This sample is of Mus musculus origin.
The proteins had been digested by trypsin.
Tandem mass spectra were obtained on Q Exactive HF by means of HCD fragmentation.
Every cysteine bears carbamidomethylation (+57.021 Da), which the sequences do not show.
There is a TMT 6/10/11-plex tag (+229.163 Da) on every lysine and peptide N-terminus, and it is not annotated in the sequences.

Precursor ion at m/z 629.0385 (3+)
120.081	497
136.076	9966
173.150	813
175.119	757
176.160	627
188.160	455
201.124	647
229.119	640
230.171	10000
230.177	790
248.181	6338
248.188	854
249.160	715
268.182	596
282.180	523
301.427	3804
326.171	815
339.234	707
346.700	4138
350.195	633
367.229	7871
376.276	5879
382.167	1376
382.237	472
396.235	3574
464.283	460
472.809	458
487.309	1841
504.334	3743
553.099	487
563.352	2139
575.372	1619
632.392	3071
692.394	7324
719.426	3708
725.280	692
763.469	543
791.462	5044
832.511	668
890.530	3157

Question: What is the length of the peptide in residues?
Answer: A total of 13 residues.

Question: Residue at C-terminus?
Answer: It is lysine (K).

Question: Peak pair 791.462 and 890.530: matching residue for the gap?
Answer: It works out to 99.068, which fits valine (V) (residue mass 99.068).

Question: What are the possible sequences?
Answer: HPVEVVYLSGAQK
How sure: 99%

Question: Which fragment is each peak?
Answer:
  230.171 whole tag
  136.076 immonium Y
  367.229 b1
  692.394 b4
  376.276 y1
  791.462 b5
  346.700 b4^2
  504.334 y2
  719.426 y5
  396.235 b5^2
  890.530 b6
  632.392 y4
  563.352 b3
  487.309 y2-NH3
  575.372 y3
  326.171 internal-PVE
  339.234 a1
  832.511 y6
  201.124 internal-LS
  229.119 internal-VE
  763.469 a5
  282.180 b3^2
  464.283 b2